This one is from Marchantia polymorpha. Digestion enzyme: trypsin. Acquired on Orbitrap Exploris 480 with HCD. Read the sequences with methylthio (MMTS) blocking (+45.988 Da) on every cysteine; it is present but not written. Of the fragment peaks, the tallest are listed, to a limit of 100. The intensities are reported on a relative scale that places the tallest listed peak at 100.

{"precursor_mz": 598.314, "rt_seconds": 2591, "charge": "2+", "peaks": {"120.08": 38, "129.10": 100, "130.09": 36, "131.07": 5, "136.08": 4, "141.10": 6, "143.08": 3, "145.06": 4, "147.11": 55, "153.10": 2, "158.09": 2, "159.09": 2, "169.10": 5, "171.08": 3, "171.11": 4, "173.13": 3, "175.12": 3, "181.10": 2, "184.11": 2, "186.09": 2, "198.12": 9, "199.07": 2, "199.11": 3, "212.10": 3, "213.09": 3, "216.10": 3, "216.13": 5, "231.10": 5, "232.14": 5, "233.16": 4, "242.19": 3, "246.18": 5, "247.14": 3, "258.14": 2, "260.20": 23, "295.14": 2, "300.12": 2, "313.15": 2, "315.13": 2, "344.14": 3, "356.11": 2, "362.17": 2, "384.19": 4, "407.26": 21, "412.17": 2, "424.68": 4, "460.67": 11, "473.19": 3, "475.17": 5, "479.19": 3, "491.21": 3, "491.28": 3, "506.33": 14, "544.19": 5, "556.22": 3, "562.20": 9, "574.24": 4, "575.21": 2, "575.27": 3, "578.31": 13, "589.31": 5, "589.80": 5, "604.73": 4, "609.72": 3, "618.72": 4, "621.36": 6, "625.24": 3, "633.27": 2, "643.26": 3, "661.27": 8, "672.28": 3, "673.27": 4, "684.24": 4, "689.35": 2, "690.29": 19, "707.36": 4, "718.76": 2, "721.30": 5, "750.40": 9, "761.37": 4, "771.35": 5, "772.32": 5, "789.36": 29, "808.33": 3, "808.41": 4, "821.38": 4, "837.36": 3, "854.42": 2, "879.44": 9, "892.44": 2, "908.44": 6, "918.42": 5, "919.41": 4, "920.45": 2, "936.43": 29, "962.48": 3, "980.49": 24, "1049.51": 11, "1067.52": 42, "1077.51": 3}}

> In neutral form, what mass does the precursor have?
1194.613 Da [(m/z − 1.00728) × 2].

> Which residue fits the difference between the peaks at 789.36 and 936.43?
The separation is 147.07, consistent with phenylalanine (F) at residue mass 147.07.

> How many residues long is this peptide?
Residue count: 10.

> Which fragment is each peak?
147.11 = y1 +K | 260.20 = y2 +I | 407.26 = y3 +F | 506.33 = y4 +V | 621.36 = y5 +D | 750.40 = y6 +E | 879.44 = y7 +E | 980.49 = y8 +T | 1067.52 = y9 +S | 216.13 = b2 +KS | 575.27 = b5 +TEE | 690.29 = b6 +D | 789.36 = b7 +V | 936.43 = b8 +F | 1049.51 = b9 +I | 129.10 = y1-H2O | 130.09 = y1-NH3 | 242.19 = y2-H2O | 962.48 = y8-H2O | 198.12 = b2-H2O | 199.11 = b2-NH3 | 672.28 = b6-H2O | 673.27 = b6-NH3 | 771.35 = b7-H2O | 918.42 = b8-H2O | 761.37 = a7 | 908.44 = a8 | 589.31 = parent-H2O^2 | 589.80 = parent-NH3^2 | 213.09 = internal-TE-H2O | 231.10 = internal-TE | 247.14 = internal-VF | 344.14 = internal-EDV | 362.17 = internal-DVF | 473.19 = internal-EEDV | 475.17 = internal-TEED | 491.21 = internal-EDVF | 120.08 = Imm-F

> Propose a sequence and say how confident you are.
KSTEEDVFIK, 99%